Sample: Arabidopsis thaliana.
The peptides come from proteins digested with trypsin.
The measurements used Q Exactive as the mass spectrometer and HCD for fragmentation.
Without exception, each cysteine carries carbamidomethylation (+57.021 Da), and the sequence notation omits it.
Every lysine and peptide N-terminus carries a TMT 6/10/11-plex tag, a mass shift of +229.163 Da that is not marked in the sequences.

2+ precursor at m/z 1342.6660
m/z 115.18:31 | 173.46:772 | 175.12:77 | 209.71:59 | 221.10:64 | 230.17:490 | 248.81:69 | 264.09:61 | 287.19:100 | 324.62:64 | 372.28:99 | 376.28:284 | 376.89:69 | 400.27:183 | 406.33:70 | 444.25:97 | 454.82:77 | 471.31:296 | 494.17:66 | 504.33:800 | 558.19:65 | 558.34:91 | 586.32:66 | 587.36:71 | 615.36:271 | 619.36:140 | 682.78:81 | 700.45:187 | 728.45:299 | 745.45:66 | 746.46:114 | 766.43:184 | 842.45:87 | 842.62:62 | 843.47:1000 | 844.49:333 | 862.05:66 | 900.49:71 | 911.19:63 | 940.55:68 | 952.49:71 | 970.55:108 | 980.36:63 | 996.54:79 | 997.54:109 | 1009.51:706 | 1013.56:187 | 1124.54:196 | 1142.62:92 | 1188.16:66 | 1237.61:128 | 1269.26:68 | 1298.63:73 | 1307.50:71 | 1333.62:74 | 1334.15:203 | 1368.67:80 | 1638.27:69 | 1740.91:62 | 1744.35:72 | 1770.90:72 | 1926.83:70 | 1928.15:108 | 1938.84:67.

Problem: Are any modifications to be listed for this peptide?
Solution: Yes, the peptide bears deamidation on N7.

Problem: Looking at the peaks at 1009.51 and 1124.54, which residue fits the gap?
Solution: Subtraction gives 115.03, which matches the residue mass of aspartate (D) (115.03).

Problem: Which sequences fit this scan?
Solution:
1. GLASGLN[Deamidated]GQNSSMIDGGEFDGAK [almost certain]

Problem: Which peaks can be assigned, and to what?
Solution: 376.28 y1; 504.33 y3; 619.36 y4; 766.43 y5; 952.49 y7; 1009.51 y8; 1124.54 y9; 1237.61 y10; 1368.67 y11; 287.19 b1; 400.27 b2; 471.31 b3; 558.34 b4; 615.36 b5; 728.45 b6; 843.47 b7; 900.49 b8; 1142.62 b10; 1938.84 y17-H2O; 1298.63 b12-H2O; 372.28 a2; 700.45 a6; 1334.15 precursor-NH3 2+; 230.17 intact tag